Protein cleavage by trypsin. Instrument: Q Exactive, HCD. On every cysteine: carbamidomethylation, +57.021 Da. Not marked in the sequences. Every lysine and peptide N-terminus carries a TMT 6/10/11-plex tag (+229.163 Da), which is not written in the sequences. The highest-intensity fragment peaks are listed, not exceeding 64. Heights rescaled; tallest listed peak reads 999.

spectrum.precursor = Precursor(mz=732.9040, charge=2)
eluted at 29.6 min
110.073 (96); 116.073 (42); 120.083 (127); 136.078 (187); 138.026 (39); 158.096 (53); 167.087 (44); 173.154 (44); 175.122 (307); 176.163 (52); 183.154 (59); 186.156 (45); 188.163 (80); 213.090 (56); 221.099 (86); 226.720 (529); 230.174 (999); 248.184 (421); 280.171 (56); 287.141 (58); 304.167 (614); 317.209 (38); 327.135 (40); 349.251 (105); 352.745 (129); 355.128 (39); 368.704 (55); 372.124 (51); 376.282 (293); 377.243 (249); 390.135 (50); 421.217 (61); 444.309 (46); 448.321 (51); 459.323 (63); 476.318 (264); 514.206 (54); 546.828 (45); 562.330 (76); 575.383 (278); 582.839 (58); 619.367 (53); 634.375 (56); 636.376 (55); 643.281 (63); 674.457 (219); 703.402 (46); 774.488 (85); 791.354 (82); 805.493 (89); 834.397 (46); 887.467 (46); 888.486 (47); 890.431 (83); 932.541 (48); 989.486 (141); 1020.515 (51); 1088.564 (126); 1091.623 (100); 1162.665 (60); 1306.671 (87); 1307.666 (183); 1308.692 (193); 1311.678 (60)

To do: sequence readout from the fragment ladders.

Since the precursor at m/z 732.9040 has charge 2+, its neutral mass is 1463.793 Da.

y series from the C-terminal end, starting value H2O + H+ (19.018):
y1 175.122: +156.104 = R
y2 304.167: +129.045 = E
y(n) 791.354: +487.187 = unidentified residues
y(n) 890.431: +99.077 = V
y(n) 989.486: +99.055 = V
y(n) 1088.564: +99.078 = V
From the final y ion to the whole peptide (MH+): 376.24 = F with the terminal +229.16

b series read N-terminus first; origin at a proton (1.007):
b1 377.243: +376.236 = F with the terminal +229.16
b2 476.318: +99.075 = V
b3 575.383: +99.065 = V
b4 674.457: +99.074 = V
b5 805.493: +131.036 = M

The complement of y 304.167 lies 356.15 from b 805.493: unidentified residues

Putting the steps together: FVVVM<356.15>ER. This is not a full sequence.

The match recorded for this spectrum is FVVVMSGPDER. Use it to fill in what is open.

356.15: SGPD, 356.133 by calculation
Its calculated mass is 1463.765 Da, and the precursor gives 1463.793.

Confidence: almost certain
Assignments:
ion	m/z
immonium F	120.083
y1-NH3	158.096
y1	175.122
cleaved tag	230.174
y5++	287.141
y2	304.167
a1	349.251
b1	377.243
a2	448.321
b2	476.318
b3	575.383
y6-NH3	643.281
b4	674.457
y7	791.354
b5	805.493
y8	890.431
y9	989.486
y10	1088.564